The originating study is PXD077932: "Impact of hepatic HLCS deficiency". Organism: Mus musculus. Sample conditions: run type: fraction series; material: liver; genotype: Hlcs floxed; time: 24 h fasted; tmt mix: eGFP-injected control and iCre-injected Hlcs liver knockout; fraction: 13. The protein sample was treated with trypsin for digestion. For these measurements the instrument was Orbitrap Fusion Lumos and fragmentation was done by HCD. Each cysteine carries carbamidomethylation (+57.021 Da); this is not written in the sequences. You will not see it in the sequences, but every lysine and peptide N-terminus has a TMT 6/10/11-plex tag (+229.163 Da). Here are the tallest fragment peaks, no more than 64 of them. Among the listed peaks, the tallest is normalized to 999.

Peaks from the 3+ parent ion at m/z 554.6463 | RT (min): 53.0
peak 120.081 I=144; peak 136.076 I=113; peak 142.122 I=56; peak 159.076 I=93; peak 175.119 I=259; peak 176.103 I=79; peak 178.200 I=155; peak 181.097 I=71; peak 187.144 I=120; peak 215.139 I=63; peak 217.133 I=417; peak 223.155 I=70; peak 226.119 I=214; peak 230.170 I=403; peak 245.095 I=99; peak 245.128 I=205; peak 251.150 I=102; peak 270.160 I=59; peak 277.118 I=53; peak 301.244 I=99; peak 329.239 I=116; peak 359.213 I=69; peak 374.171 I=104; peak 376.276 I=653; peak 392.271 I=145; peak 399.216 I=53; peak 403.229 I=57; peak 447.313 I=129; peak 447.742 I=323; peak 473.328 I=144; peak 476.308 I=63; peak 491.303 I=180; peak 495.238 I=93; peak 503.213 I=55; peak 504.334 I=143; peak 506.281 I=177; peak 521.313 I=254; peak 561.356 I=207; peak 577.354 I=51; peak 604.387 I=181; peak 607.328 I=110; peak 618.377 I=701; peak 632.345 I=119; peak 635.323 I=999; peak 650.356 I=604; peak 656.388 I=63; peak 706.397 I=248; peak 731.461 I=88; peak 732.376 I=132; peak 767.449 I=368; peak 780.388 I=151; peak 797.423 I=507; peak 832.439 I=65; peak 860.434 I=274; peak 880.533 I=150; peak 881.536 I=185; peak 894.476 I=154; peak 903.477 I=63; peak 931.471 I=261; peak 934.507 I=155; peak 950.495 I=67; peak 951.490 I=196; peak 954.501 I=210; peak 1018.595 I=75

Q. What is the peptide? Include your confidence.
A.
- EFEPQAIGGGAK, probability 0.99

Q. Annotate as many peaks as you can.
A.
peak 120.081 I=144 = immonium F; peak 136.076 I=113 = unknown; peak 142.122 I=56 = unknown; peak 159.076 I=93 = unknown; peak 175.119 I=259 = unknown; peak 176.103 I=79 = unknown; peak 178.200 I=155 = unknown; peak 181.097 I=71 = unknown; peak 187.144 I=120 = unknown; peak 215.139 I=63 = unknown; peak 217.133 I=417 = unknown; peak 223.155 I=70 = unknown; peak 226.119 I=214 = unknown; peak 230.170 I=403 = cleaved tag; peak 245.095 I=99 = unknown; peak 245.128 I=205 = unknown; peak 251.150 I=102 = unknown; peak 270.160 I=59 = unknown; peak 277.118 I=53 = unknown; peak 301.244 I=99 = unknown; peak 329.239 I=116 = unknown; peak 359.213 I=69 = b_1; peak 374.171 I=104 = int FEP; peak 376.276 I=653 = y_1; peak 392.271 I=145 = unknown; peak 399.216 I=53 = unknown; peak 403.229 I=57 = unknown; peak 447.313 I=129 = y_2; peak 447.742 I=323 = unknown; peak 473.328 I=144 = unknown; peak 476.308 I=63 = unknown; peak 491.303 I=180 = unknown; peak 495.238 I=93 = unknown; peak 503.213 I=55 = unknown; peak 504.334 I=143 = y_3; peak 506.281 I=177 = b_2; peak 521.313 I=254 = unknown; peak 561.356 I=207 = y_4; peak 577.354 I=51 = unknown; peak 604.387 I=181 = unknown; peak 607.328 I=110 = a_3; peak 618.377 I=701 = y_5; peak 632.345 I=119 = unknown; peak 635.323 I=999 = b_3; peak 650.356 I=604 = unknown; peak 656.388 I=63 = unknown; peak 706.397 I=248 = unknown; peak 731.461 I=88 = y_6; peak 732.376 I=132 = b_4; peak 767.449 I=368 = unknown; peak 780.388 I=151 = unknown; peak 797.423 I=507 = unknown; peak 832.439 I=65 = a_5; peak 860.434 I=274 = b_5; peak 880.533 I=150 = unknown; peak 881.536 I=185 = unknown; peak 894.476 I=154 = unknown; peak 903.477 I=63 = a_6; peak 931.471 I=261 = b_6; peak 934.507 I=155 = unknown; peak 950.495 I=67 = unknown; peak 951.490 I=196 = unknown; peak 954.501 I=210 = unknown; peak 1018.595 I=75 = unknown

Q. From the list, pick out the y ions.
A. y1, y2, y3, y4, y5 and y6.

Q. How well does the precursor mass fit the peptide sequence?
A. The mass error is -1.2 ppm, as the calculated m/z is 554.6469.